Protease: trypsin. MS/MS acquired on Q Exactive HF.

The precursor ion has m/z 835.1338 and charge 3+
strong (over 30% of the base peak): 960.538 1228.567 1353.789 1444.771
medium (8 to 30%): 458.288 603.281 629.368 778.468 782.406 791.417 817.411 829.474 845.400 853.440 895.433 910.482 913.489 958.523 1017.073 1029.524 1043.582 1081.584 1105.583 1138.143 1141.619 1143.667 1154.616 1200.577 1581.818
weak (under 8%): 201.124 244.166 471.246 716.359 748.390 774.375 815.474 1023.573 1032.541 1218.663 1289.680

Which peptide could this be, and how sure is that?
EVIELPIKHPELFESLGISQPK
Match probability: 99%

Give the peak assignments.
244.166: y2
629.368: y6
829.474: y8
958.523: y9
1105.583: y10
1218.663: y11
1444.771: y13
1581.818: y14
791.417: y14 2+
960.538: y17 2+
1017.073: y18 2+
1081.584: y19 2+
1138.143: y20 2+
471.246: b4
782.406: y14-H2O 2+
201.124: a2

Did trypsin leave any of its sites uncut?
The chain stayed uncut after K8, which makes 1.